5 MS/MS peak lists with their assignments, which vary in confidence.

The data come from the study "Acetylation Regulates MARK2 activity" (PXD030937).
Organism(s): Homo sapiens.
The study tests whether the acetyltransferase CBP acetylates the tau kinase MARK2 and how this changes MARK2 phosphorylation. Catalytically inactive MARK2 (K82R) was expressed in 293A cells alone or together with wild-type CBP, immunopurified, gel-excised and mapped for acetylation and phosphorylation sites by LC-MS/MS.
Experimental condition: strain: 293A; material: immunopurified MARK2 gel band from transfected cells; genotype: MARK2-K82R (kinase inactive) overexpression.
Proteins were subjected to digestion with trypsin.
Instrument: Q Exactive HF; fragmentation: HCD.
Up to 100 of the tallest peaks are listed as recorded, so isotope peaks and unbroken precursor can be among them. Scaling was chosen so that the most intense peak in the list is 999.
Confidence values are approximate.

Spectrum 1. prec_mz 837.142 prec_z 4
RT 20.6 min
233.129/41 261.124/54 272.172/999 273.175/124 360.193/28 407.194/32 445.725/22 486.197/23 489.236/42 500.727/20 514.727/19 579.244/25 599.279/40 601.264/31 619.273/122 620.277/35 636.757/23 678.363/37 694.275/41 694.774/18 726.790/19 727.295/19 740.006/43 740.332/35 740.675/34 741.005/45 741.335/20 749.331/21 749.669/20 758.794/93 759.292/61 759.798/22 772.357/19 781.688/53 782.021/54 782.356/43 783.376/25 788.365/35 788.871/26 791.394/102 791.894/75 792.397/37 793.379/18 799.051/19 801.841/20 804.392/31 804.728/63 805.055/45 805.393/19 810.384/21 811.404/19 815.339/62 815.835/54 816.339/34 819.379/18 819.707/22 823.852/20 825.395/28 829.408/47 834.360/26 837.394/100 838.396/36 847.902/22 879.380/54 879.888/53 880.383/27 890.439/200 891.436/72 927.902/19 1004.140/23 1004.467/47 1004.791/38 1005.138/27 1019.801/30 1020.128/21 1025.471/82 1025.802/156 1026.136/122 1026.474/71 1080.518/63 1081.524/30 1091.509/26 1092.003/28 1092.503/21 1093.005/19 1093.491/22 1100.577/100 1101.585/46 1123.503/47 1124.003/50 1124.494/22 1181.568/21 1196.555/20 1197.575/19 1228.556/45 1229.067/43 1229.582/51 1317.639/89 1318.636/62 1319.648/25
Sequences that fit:
- DRW(+31.99)MNVGHEDDELKPYVEPLPDYKDPR (low)
- DRWM(+31.99)NVGHEDDELKPYVEPLPDYKDPR (very low)
These differ only in where the modification sits.
Fragment matches under the best match:
mz,ion
272.17,y2 +PR
678.36,y5 +YKD
793.38,y6 +D
890.44,y7 +P
445.73,y7++
1100.58,y9 +PL
834.36,b6
514.73,b8++ +GH
579.24,b9++ +E
636.76,b10++ +D
694.28,b11++ +D
758.79,b12++ +E
815.34,b13++ +L
879.38,b14++ +K
927.90,b15++ +P
1123.50,b18++ +YVE
749.33,b18+++
781.69,b19+++ +P
1228.56,b20++ +L
819.38,b20+++
1025.47,b25+++
233.13,int(PY-CO)
261.12,int(PY)
360.19,int(PYV)
407.19,int(DYK)
489.24,int(PYVE)
619.27,int(PDYKD)
273.18,y2 iso1
620.28,int(PDYKD) iso1
694.77,b11++ iso1
749.67,b18+++ iso1
759.29,b12++ iso1
759.80,b12++ iso2
782.02,b19+++ iso1
782.36,b19+++ iso2
815.84,b13++ iso1
816.34,b13++ iso2
819.71,b20+++ iso1
879.89,b14++ iso1
880.38,b14++ iso2
891.44,y7 iso1
1025.80,b25+++ iso1
1026.14,b25+++ iso2
1026.47,b25+++ iso3
1101.59,y9 iso1
1124.00,b18++ iso1
1229.07,b20++ iso1

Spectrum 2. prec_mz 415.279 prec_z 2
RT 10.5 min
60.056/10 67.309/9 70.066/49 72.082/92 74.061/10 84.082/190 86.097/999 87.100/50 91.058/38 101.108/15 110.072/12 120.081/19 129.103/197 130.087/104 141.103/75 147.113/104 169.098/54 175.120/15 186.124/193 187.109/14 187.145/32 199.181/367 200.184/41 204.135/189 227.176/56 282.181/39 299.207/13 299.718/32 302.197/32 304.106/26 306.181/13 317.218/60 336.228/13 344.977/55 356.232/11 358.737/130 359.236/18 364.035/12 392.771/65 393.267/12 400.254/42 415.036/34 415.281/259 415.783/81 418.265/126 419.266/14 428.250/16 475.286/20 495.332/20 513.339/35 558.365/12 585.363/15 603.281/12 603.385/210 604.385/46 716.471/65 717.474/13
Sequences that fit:
- LLK(+57.02)TIGK (medium)
Fragment matches:
mz,ion
147.11,y1 +K
204.14,y2 +G
317.22,y3 +I
418.27,y4 +T
603.39,y5 +K(+57.02)
302.20,y5++
716.47,y6 +L
358.74,y6++
227.18,b2 +LL
513.34,b4 +K(+57.02)T
129.10,y1-H2O
130.09,y1-NH3
186.12,y2-H2O
187.11,y2-NH3
299.21,y3-H2O
400.25,y4-H2O
585.36,y5-H2O
495.33,b4-H2O
199.18,a2
415.28,p++
74.06,immonium T
84.08,immonium K-NH3
86.10,immonium L/I
101.11,immonium K
87.10,immonium L/I iso1
200.18,a2 iso1
359.24,y6++ iso1
415.78,p++ iso1
419.27,y4 iso1
604.39,y5 iso1
717.47,y6 iso1

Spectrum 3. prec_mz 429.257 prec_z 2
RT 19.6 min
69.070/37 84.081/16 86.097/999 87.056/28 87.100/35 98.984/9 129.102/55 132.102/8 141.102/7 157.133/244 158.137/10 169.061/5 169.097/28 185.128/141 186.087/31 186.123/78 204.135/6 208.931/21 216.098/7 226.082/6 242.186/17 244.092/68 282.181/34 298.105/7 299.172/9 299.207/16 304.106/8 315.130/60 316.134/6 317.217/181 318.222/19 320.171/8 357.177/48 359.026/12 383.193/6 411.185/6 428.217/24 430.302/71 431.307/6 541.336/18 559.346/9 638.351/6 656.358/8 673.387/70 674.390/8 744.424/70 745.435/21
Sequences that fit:
- IANELK(+57.02)L (low)
Fragment matches:
mz,ion
132.10,y1 +L
317.22,y2 +K(+57.02)
559.35,y4 +EL
673.39,y5 +N
744.42,y6 +A
185.13,b2 +IA
299.17,b3 +N
299.21,y2-H2O
541.34,y4-H2O
656.36,y5-NH3
411.19,b4-NH3
157.13,a2
186.09,int(AN)
216.10,int(NE-CO)
226.08,int(NE-H2O)
244.09,int(NE)
315.13,int(ANE)
357.18,int(NEL)
428.22,int(ANEL)
86.10,immonium L/I
87.06,immonium N
87.10,immonium L/I iso1
158.14,a2 iso1
316.13,int(ANE) iso1
318.22,y2 iso1
674.39,y5 iso1

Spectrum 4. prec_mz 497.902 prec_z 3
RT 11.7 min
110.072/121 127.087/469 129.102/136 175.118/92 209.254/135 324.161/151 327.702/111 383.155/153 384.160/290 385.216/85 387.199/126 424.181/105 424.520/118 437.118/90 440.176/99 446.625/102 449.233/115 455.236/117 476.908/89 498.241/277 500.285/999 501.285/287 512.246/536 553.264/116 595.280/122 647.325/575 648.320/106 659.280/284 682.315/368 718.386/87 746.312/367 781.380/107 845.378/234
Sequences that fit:
- RTELM(+15.99)VSM(+31.99)GYTR (fairly high)
Fragment matches:
mz,ion
175.12,y1 +R
659.28,y5
746.31,y6 +S
845.38,y7 +V
553.26,y9++ +LM(+15.99)
387.20,b3 +RTE
500.29,b4 +L
647.33,b5 +M(+15.99)
324.16,b5++
501.29,b4 iso1

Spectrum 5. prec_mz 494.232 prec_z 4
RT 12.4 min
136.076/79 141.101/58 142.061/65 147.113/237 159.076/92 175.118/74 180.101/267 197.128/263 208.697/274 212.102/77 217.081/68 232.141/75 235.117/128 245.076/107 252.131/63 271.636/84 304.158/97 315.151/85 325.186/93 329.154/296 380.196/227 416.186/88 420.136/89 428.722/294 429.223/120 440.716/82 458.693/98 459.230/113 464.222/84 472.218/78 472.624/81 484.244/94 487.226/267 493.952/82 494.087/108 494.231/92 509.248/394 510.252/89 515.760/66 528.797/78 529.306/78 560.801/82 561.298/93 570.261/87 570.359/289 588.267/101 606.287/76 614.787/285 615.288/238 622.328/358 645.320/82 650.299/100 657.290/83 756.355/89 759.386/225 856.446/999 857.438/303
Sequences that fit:
- GRN(+0.98)SATSADEQPHIGNYR (fairly high)
Fragment matches:
mz,ion
175.12,y1 +R
509.25,y4 +GNY
622.33,y5 +I
759.39,y6 +H
380.20,y6++
856.45,y7 +P
428.72,y7++
614.79,y10++ +DEQ
650.30,y11++ +A
329.15,b3 +GRN(+0.98)
416.19,b4 +S
487.23,b5 +A
588.27,b6 +T
484.24,y8-NH3++
570.26,b6-H2O
657.29,b7-H2O
459.23,a5
494.23,p++++
159.08,int(SA)
217.08,int(DE-CO)
235.12,int(PH)
245.08,int(DE)
136.08,immonium Y
429.22,y7++ iso1
510.25,y4 iso1
615.29,y10++ iso1